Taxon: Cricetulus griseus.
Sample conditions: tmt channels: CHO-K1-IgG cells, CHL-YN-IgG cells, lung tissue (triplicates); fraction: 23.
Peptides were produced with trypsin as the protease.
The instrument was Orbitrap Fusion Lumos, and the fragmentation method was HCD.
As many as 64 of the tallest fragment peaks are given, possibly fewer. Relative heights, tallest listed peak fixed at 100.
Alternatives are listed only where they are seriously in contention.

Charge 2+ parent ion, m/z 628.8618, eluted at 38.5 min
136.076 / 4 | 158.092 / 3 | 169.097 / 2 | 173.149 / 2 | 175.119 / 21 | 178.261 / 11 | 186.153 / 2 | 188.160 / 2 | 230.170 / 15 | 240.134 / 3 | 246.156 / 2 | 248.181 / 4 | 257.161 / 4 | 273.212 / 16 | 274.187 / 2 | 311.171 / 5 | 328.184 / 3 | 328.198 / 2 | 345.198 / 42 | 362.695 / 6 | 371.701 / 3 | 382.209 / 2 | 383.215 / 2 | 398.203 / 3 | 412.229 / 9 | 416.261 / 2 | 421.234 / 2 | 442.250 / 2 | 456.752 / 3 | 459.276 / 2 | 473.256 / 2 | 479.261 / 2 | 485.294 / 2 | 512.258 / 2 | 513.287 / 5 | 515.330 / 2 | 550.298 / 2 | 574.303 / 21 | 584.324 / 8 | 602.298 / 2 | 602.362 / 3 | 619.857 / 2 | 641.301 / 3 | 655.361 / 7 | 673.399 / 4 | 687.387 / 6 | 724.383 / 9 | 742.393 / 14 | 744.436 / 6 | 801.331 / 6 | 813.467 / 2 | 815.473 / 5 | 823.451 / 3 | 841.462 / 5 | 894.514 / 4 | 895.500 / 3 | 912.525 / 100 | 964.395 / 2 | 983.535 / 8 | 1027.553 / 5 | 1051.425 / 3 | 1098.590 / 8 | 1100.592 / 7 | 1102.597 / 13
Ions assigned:
mz,ion
175.119,y1 +R
274.187,y2 +V
416.261,y4 +AA
515.330,y5 +V
602.362,y6 +S
673.399,y7 +A
744.436,y8 +A
815.473,y9 +A
912.525,y10 +P
345.198,b1 +[TMT6plex]-D
442.250,b2 +P
513.287,b3 +A
584.324,b4 +A
655.361,b5 +A
742.393,b6 +S
841.462,b7 +V
983.535,b9 +AA
158.092,y1-NH3
257.161,y2-NH3
328.198,y3-NH3
894.514,y10-H2O
895.500,y10-NH3
724.383,b6-H2O
823.451,b7-H2O
485.294,a3
813.467,a7
619.857,precursor-H2O²⁺
169.097,int(PA)
240.134,int(PAA)
311.171,int(PAAA)
398.203,int(PAAAS)
230.170,cleaved tag
Candidate sequences:
#1 [TMT6plex]-DPAAASVAAVR (high)
PTMs: a TMT 6/10/11-plex tag on the N-terminus | Elemental formula: C51[13C]4H94N15[15N]O17 | Mass error: +0.2 ppm | Matched intensity: 65% | Bond coverage: 9 of 10 | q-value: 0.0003 | Measured neutral mass: 1255.709 Da